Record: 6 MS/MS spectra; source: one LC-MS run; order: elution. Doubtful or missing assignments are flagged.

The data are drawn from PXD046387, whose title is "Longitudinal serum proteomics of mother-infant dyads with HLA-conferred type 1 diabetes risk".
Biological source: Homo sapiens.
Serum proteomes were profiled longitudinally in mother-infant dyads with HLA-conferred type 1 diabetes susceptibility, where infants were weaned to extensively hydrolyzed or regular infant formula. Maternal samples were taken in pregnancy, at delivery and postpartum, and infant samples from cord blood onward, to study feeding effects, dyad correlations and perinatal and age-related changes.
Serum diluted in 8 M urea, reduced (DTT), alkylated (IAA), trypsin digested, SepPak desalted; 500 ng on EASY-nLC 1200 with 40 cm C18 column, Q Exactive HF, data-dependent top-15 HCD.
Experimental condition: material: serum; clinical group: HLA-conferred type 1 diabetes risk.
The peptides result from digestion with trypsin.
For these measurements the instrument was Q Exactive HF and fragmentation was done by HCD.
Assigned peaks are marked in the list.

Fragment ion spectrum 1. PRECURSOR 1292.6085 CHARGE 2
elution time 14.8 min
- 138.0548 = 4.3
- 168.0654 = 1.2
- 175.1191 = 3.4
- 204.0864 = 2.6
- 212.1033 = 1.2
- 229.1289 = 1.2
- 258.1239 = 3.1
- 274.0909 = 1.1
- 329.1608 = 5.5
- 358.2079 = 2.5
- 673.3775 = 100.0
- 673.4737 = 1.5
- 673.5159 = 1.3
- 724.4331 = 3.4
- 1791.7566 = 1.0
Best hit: unknown

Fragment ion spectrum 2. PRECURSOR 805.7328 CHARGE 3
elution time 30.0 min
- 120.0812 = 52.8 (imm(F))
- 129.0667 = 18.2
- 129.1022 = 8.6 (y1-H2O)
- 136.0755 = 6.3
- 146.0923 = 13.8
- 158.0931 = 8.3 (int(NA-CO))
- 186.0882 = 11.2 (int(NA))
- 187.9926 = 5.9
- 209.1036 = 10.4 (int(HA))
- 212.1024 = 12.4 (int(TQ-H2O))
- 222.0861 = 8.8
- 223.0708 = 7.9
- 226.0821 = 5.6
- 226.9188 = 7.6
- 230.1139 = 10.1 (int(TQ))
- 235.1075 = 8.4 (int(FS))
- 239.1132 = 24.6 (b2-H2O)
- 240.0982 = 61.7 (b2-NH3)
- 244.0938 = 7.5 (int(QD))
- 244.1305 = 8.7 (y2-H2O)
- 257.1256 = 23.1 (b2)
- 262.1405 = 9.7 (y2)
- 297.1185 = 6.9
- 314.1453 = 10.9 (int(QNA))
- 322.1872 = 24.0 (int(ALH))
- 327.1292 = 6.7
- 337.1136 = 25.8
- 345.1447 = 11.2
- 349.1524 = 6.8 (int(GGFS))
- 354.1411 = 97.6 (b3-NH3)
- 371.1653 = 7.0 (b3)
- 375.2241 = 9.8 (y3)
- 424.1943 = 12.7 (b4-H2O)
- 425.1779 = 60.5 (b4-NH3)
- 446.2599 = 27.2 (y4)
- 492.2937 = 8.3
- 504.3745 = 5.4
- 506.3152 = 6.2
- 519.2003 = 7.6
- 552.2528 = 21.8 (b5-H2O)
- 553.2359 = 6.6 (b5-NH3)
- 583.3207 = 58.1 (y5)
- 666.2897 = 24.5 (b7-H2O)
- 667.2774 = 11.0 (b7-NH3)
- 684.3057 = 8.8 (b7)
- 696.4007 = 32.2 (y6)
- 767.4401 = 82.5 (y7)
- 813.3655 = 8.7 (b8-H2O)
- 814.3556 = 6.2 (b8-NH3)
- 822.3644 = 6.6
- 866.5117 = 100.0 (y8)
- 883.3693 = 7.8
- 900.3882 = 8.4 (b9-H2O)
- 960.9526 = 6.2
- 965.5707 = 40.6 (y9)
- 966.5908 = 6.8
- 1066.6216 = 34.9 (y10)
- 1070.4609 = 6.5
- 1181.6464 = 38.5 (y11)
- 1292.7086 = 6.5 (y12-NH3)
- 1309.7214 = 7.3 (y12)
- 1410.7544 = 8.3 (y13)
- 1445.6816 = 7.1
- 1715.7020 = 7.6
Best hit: QQNAQGGFSSTQDTVVALHALS(+27.99)K
Confidence in the match: high

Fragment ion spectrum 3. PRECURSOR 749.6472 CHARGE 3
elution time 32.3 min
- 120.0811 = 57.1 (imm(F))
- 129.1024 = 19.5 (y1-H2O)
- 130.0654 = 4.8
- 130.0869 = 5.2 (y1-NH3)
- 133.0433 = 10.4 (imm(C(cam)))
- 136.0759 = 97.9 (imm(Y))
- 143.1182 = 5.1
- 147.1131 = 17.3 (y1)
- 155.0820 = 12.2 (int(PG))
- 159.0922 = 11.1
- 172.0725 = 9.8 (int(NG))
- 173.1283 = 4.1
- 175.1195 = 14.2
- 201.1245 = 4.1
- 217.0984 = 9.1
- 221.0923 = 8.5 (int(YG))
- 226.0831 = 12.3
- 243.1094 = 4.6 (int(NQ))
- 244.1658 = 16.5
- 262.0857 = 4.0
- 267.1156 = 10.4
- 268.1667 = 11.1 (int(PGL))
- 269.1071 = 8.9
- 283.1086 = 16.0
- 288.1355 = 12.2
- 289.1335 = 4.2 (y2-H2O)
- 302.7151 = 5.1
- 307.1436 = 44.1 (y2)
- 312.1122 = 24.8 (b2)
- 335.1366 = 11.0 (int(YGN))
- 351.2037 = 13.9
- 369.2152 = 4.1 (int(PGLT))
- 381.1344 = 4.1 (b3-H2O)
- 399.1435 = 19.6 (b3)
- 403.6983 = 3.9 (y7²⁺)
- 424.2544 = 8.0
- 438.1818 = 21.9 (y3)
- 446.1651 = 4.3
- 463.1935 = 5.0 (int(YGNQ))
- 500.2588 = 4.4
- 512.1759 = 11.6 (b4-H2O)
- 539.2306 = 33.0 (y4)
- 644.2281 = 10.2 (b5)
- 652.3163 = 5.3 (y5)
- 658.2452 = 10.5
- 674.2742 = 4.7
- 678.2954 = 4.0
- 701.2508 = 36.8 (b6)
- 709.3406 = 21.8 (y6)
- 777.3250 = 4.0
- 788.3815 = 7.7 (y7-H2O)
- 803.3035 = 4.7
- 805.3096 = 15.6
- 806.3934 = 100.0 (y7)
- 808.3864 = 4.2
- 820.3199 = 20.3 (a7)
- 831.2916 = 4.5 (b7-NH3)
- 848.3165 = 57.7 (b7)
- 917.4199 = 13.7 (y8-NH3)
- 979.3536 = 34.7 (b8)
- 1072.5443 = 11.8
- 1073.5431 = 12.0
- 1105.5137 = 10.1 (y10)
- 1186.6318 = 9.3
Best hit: (+43.01)-MHSMNGFMYGNQPGLTMC(+57.02)K
Confidence in the match: high

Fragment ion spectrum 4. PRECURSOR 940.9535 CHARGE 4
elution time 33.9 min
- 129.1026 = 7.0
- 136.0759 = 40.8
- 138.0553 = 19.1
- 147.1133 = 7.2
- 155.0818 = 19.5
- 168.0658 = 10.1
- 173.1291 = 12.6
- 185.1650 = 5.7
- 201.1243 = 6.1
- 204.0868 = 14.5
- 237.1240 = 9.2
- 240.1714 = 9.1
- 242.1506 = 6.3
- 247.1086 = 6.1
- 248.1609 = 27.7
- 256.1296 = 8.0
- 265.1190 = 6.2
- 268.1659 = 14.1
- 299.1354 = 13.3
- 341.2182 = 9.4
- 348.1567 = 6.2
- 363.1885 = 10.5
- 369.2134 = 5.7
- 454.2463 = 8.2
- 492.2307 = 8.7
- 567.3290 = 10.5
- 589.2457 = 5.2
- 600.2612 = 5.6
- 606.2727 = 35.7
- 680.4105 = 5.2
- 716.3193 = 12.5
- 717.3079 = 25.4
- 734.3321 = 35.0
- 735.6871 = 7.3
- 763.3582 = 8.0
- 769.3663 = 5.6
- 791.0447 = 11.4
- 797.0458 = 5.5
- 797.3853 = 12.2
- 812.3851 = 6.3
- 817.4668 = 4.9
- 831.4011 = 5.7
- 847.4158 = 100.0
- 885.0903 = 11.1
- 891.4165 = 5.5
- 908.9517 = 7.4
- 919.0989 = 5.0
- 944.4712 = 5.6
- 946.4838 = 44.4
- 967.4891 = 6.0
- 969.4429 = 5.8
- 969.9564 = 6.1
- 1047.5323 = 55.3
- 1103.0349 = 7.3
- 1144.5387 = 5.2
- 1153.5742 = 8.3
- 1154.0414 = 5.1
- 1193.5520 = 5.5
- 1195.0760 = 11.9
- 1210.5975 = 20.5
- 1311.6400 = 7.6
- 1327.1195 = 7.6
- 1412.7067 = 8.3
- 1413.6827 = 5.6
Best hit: unknown

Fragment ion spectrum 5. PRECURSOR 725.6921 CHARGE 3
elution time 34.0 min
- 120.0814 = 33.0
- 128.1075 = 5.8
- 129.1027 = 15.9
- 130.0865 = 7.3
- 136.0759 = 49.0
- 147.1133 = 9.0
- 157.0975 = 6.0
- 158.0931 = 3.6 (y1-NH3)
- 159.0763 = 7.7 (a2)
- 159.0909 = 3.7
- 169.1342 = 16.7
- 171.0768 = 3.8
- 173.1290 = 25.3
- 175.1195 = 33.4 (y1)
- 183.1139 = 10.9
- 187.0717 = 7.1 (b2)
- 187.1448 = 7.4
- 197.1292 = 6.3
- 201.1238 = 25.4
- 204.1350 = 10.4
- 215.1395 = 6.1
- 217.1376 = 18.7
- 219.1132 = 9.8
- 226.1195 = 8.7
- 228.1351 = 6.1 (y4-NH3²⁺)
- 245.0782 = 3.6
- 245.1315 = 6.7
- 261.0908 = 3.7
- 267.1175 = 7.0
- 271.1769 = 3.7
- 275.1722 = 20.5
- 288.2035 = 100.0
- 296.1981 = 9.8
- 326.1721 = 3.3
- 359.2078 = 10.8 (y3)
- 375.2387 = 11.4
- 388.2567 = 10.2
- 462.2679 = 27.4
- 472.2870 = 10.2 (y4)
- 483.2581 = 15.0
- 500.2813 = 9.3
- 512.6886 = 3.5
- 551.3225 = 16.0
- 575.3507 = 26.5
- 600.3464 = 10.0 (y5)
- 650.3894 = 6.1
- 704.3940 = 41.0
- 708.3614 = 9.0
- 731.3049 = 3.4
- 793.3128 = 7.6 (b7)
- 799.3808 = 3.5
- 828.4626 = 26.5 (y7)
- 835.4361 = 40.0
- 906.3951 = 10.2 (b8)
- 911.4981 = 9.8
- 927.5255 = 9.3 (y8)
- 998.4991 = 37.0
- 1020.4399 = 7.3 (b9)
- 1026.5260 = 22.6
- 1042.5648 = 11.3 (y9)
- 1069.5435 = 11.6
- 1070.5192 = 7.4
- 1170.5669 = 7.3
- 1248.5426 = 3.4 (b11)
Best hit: DAPDHQELNLDVS(+27.99)LQLPSR
Confidence in the match: high
Other candidates: VTITADESTSTAYMELSSLR [very low]
Another sequence also explains some of the peaks.

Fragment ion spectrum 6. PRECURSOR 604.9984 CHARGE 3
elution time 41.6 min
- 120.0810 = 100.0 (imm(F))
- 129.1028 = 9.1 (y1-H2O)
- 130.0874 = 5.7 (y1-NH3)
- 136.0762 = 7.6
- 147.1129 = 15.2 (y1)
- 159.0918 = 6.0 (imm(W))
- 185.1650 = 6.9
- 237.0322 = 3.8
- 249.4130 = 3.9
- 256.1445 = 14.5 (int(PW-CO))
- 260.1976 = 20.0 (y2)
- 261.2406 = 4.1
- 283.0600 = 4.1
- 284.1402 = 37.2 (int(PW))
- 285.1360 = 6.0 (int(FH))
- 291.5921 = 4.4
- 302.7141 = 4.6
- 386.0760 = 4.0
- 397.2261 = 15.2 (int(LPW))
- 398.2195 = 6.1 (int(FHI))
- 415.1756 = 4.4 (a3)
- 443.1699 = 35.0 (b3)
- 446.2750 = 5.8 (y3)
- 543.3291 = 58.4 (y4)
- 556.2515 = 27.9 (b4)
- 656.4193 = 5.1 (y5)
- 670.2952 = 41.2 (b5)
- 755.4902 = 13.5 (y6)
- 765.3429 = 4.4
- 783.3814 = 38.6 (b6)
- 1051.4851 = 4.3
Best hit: (+43.01)-DFHINLFQVLPWLK
Confidence in the match: high